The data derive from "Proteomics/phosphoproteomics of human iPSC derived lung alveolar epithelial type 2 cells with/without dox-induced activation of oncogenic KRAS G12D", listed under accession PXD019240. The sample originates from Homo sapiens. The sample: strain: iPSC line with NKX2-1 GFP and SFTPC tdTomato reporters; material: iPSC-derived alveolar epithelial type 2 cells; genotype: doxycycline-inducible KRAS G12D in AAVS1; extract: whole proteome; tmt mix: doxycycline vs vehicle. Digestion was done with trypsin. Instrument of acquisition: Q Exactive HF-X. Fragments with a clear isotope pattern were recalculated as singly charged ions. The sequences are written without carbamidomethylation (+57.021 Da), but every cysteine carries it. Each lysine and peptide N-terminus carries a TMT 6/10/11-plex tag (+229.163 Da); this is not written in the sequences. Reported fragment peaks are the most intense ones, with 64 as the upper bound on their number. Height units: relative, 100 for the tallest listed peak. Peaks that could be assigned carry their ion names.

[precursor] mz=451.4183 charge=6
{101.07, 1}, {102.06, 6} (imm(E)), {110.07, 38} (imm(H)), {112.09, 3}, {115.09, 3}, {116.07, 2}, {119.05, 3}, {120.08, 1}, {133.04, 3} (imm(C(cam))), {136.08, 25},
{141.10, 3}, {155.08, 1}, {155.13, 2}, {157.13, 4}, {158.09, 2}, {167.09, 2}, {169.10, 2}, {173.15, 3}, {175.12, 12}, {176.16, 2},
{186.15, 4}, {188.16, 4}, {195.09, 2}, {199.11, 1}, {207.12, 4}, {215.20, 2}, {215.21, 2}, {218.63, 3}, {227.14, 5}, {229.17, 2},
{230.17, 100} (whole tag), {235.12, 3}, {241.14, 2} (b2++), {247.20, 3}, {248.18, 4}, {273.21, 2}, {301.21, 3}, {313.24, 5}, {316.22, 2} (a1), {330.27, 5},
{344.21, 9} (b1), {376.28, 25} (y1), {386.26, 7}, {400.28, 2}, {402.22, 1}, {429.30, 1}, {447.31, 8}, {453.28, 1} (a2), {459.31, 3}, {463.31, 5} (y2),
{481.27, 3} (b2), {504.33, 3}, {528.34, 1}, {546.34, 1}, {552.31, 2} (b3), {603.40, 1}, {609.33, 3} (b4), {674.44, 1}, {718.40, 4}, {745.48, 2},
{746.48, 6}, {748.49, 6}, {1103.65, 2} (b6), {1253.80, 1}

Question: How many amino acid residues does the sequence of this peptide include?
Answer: 15 residues.

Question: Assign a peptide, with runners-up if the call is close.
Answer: NHAGHKPHKCPECSK
Confidence: 0.99

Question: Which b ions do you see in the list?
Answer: b1, b2, b3, b4 and b6.

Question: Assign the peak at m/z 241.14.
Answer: The peak at m/z 241.14 comes from b2++, that is, the first 2 residues (NH), charge 2+.